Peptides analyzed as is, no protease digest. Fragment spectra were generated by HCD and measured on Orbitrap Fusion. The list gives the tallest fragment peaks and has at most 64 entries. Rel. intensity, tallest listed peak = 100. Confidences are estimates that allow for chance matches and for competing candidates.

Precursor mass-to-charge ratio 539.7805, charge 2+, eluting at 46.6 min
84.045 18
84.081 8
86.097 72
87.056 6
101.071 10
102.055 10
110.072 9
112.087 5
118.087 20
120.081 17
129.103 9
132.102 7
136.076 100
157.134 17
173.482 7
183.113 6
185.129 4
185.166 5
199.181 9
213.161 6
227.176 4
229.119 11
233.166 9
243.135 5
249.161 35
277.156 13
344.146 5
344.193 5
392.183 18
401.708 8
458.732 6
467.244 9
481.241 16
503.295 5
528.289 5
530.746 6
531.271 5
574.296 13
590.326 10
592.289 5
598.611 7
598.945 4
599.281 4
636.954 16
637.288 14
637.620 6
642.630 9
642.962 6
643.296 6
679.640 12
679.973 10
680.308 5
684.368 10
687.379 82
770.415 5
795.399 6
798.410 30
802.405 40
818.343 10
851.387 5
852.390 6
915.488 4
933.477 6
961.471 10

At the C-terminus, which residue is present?
Valine, i.e. V.

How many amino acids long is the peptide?
The peptide has 9 residues.

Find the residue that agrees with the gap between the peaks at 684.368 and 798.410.
Between the peaks lies a gap of 114.042, matching asparagine (N), for which the residue mass is 114.043.

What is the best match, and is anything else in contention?
LLRDGENYV, probability 90%

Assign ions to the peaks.
mz,ion
118.09,y_1
852.39,y_7
227.18,b_2
684.37,b_6
798.41,b_7
961.47,b_8
481.24,b_8²⁺
199.18,a_2
770.42,a_7
933.48,a_8
531.27,parent-NH3²⁺
84.05,Imm-E-H2O
86.10,Imm-L/I
87.06,Imm-N
102.06,Imm-E
112.09,Imm-R-NH3
136.08,Imm-Y

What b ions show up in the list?
b2, b6, b7 and b8.

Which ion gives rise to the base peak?
At m/z 136.076: Imm-Y, corresponding to the immonium ion of tyrosine.

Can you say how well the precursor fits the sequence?
The calculated m/z comes out at 539.7800, for an error of +0.9 ppm.

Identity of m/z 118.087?
m/z 118.087 represents y_1, namely the last residue (V), charge 1+.